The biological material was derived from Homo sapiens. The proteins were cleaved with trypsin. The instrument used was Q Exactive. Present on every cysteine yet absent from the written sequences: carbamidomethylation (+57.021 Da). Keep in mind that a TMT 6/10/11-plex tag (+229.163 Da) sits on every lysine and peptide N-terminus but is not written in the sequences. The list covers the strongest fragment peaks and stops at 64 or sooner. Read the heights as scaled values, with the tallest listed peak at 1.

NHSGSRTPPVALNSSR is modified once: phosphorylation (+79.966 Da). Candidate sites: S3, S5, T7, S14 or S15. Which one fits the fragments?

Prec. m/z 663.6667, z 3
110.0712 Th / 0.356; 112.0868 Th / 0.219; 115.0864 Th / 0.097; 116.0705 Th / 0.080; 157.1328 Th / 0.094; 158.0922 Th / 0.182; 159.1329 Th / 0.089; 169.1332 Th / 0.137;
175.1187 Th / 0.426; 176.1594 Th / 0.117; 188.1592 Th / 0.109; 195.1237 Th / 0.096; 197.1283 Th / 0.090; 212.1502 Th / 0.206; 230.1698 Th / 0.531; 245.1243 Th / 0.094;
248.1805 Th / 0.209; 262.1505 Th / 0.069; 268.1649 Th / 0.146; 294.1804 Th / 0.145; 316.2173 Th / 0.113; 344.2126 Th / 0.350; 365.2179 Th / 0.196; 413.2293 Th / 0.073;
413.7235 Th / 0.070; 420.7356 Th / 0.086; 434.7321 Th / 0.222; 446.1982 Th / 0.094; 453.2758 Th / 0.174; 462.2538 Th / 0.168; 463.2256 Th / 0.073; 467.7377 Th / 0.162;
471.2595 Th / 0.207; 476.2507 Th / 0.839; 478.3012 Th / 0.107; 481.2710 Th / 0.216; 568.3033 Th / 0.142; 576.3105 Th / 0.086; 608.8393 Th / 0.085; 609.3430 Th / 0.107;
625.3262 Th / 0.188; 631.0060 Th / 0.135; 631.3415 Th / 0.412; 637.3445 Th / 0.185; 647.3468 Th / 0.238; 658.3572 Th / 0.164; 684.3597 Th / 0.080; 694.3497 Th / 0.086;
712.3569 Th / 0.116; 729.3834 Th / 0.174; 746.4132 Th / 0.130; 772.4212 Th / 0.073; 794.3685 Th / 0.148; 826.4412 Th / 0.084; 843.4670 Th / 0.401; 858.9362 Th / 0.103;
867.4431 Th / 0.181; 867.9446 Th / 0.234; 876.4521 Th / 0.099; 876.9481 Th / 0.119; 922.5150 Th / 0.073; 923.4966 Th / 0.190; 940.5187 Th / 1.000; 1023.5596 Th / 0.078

Modification site T7, peptide NHSGSRT(ph)PPVALNSSR. b6++ at 434.7321 and b5 at 712.3569 can be matched with the modification on T7, but not with it on S5. Judged by b6++ at 434.7321, b3 at 568.3033 and b4 at 625.3262, the fit is to T7 and not to S3. The site that agrees with y6 at 647.3468, y8 at 843.4670 and y9 at 940.5187 is T7 and not S14.

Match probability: 0.99
Fragment ions: 940.5187 (y9), 476.2507 (b7-H3PO4++), 230.1698 (tag ion), 175.1187 (y1), 843.4670 (y8), 110.0712 (H immonium), 344.2126 (b1), 647.3468 (y6), 434.7321 (b6++), 112.0868 (R-NH3 immonium), 481.2710 (b2), 365.2179 (int PPVA), 923.4966 (y9-NH3), 625.3262 (b4), 158.0922 (y1-NH3), 453.2758 (a2), 729.3834 (y7-NH3), 462.2538 (y9-NH3++), 658.3572 (b11-H3PO4++), 268.1649 (int PVA), 294.1804 (int PPV), 568.3033 (b3), 169.1332 (int PV-CO), 631.0060 (prec-H3PO4+++), 746.4132 (y7), 712.3569 (b5), 316.2173 (a1), 478.3012 (int PPVAL), 446.1982 (y4-NH3), 245.1243 (y2-NH3), 197.1283 (int PV), 694.3497 (b5-H2O), 576.3105 (y5), 826.4412 (y8-NH3), 684.3597 (a5), 1023.5596 (y10-H3PO4), 922.5150 (y9-H2O), 413.2293 (y8-H2O++), 463.2256 (y4), 413.7235 (y8-NH3++), 262.1505 (y2)